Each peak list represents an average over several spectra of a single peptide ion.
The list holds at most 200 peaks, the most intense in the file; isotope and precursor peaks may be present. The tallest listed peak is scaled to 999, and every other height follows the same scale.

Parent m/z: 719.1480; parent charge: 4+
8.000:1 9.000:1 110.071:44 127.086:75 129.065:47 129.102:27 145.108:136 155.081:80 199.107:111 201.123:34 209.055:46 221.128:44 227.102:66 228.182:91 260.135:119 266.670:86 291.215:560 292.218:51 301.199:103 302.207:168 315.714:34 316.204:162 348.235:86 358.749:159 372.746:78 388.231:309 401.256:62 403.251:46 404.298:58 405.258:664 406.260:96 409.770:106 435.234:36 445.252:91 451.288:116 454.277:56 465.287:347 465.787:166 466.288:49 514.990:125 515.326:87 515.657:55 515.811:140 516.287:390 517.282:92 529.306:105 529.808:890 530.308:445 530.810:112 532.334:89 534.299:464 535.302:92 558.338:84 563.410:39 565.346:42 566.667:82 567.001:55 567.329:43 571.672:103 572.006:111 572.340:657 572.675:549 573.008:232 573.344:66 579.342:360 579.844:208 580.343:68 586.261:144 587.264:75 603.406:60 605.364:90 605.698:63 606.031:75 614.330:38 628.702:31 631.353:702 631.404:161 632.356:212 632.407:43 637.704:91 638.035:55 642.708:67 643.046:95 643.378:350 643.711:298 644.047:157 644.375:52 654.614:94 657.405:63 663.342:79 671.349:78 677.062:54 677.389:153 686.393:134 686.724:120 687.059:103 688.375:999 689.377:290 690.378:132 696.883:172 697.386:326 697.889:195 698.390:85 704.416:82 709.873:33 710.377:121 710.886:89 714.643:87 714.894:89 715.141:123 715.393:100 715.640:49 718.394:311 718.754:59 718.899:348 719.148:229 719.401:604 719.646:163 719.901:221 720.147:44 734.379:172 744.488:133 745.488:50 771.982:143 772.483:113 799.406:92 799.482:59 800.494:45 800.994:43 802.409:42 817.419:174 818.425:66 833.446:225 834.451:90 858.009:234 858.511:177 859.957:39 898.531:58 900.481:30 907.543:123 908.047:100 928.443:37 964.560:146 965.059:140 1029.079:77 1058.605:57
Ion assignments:
| m/z | ion |
|---|---|
| 127.09 | internal GP-CO |
| 145.11 | whole tag |
| 155.08 | internal GP |
| 199.11 | internal PE-CO |
| 227.10 | internal PE |
| 260.14 | b1+ |
| 266.67 | b2++ |
| 291.22 | y1+ |
| 292.22 | y1+ 13C |
| 316.20 | b3++ |
| 372.75 | b4++ |
| 388.23 | y2-NH3+ |
| 401.26 | b5++ |
| 405.26 | y2+ |
| 406.26 | y2+ 13C |
| 445.25 | internal K[+144.1021]GD |
| 465.29 | b6++ |
| 465.79 | b6++ 13C |
| 466.29 | b6++ 13C2 |
| 514.99 | b10+++ |
| 515.33 | b10+++ 13C |
| 515.66 | b10+++ 13C2 |
| 516.29 | y3-H2O+ |
| 517.28 | y3-H2O+ 13C |
| 529.81 | b7++ |
| 530.31 | b7++ 13C |
| 530.81 | b7++ 13C2 |
| 532.33 | b2+ |
| 534.30 | y3+ |
| 535.30 | y3+ 13C |
| 558.34 | internal IK[+144.1021]GD |
| 572.34 | b12+++ |
| 572.68 | b12+++ 13C |
| 573.01 | b12+++ 13C2 |
| 573.34 | b12+++ 13C3 |
| 579.34 | b8++ |
| 579.84 | b8++ 13C |
| 580.34 | b8++ 13C2 |
| 603.41 | a3+ |
| 605.36 | b13+++ |
| 605.70 | b13+++ 13C |
| 606.03 | b13+++ 13C2 |
| 614.33 | y4-NH3+ |
| 631.35 | y4+ |
| 631.40 | b3+ |
| 632.36 | y4+ 13C |
| 632.41 | b3+ 13C |
| 643.38 | b14+++ |
| 643.71 | b14+++ 13C |
| 644.05 | b14+++ 13C2 |
| 644.38 | b14+++ 13C3 |
| 671.35 | y5-NH3+ |
| 686.39 | b15+++ |
| 686.72 | b15+++ 13C |
| 687.06 | b15+++ 13C2 |
| 688.38 | y5+ |
| 689.38 | y5+ 13C |
| 690.38 | y5+ 13C2 |
| 714.64 | prec-H2O++++ |
| 714.89 | prec-NH3++++ |
| 715.14 | prec-NH3++++ 13C |
| 715.39 | prec-NH3++++ 13C2 |
| 715.64 | prec-NH3++++ 13C3 |
| 719.15 | prec++++ |
| 719.40 | prec++++ 13C |
| 719.65 | prec++++ 13C2 |
| 719.90 | prec++++ 13C3 |
| 744.49 | b4+ |
| 745.49 | b4+ 13C |
| 771.98 | b10++ |
| 772.48 | b10++ 13C |
| 799.41 | y6-H2O+ |
| 802.41 | y12++ |
| 817.42 | y6+ |
| 818.43 | y6+ 13C |
| 858.01 | b12++ |
| 858.51 | b12++ 13C |
| 898.53 | b13-H2O++ |
| 907.54 | b13++ |
| 908.05 | b13++ 13C |
| 928.44 | y7-H2O+ |
| 964.56 | b14++ |
| 965.06 | b14++ 13C |
| 1029.08 | b15++ |
| 1058.61 | b7+ |
Best hit: [+144.1021]-DK[+144.1021]VIGQEVIK[+144.1021]GDVNEEGPENK[+144.1021] (99%)
Mods: an iTRAQ 4-plex tag on the N-terminus, an iTRAQ 4-plex tag on K2, an iTRAQ 4-plex tag on K10 and an iTRAQ 4-plex tag on K21
Theoretical neutral mass: 2872.5629 Da

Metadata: Derived from Plasmodium falciparum. Fragment ions were generated by HCD.